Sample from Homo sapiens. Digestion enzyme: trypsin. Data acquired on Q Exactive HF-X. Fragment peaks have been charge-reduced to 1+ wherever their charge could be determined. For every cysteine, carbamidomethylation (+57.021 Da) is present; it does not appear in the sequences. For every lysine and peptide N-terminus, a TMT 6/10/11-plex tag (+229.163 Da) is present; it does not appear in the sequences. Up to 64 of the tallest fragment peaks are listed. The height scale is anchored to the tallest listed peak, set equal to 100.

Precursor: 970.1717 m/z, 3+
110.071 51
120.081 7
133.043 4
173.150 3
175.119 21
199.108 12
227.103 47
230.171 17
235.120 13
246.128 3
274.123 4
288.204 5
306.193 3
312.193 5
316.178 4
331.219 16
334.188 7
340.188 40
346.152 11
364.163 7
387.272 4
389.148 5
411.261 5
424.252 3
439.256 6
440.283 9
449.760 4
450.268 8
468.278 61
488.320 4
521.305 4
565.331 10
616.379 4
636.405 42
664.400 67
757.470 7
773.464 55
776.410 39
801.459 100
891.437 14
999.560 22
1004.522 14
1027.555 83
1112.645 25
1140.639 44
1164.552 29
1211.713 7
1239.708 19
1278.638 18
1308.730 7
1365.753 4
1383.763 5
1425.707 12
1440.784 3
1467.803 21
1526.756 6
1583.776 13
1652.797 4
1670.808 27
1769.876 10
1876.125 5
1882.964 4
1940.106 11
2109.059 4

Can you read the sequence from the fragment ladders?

From precursor m/z 970.1717 and charge 3+, the neutral mass comes to 2907.493 Da.

y ladder, starting at 19.018 for water plus a proton, read from the C-terminus:
y1 175.119: +156.101 = R
y2 288.204: +113.085 = L/I
y3 387.272: +99.068 = V
y4 488.320: +101.048 = T
y5 616.379: +128.059 = Q
y6 776.410: +160.031 = C(+57.02)
y7 891.437: +115.027 = D
y8 1004.522: +113.085 = L/I
y9 1164.552: +160.030 = C(+57.02)
Taking the last y ion from MH+ leaves 1743.95 = residues not identified by this step

b series, read from the N-terminus, starting from a proton (1.007):
b1 331.219: +330.212 = T with the terminal +229.16
b2 468.278: +137.059 = H
b3 565.331: +97.053 = P
b4 664.400: +99.069 = V
b5 801.459: +137.059 = H
b7 1027.555: +226.096 = maybe E + P; order not shown
b8 1140.639: +113.084 = L/I
b9 1239.708: +99.069 = V
b11 1383.763: +144.055 = maybe G + S; order not shown

The complement of y 1164.552 lies 361.19 from b 1383.763: residues not identified by this step

Together the steps give THPVH[226.096 Da]LV[144.055 Da][361.19 Da]CLDCQTVLR, with each open stretch written as its mass. L stands for leucine or isoleucine, which have the same mass.

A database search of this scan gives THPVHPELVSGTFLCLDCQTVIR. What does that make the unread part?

The gap of 226.096 is PE, calculated 226.095.
The gap of 144.055 is SG, calculated 144.053.
The gap of 361.19 is TFL, calculated 361.200.
Calculated mass 2907.494 Da; observed 2907.493 Da.

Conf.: confident, 99%
Interpreted peaks:
110.071	imm. H
120.081	imm. F
133.043	imm. C(cam)
175.119	y1
199.108	internal PE-CO
227.103	internal PE
230.171	whole tag
235.120	internal HP
246.128	internal LC-CO
274.123	internal LC
288.204	y2
331.219	b1
334.188	internal HPV
340.188	internal PEL
346.152	internal HPE-H2O
364.163	internal HPE
387.272	y3
389.148	internal CLD
439.256	internal PELV
440.283	a2
449.760	b6(2+)
450.268	b2-H2O
468.278	b2
488.320	y4
565.331	b3
616.379	y5
636.405	a4
664.400	b4
773.464	a5
776.410	y6
801.459	b5
891.437	y7
999.560	a7
1004.522	y8
1027.555	b7
1112.645	a8
1140.639	b8
1164.552	y9
1211.713	a9
1239.708	b9
1308.730	b10-H2O
1365.753	b11-H2O
1383.763	b11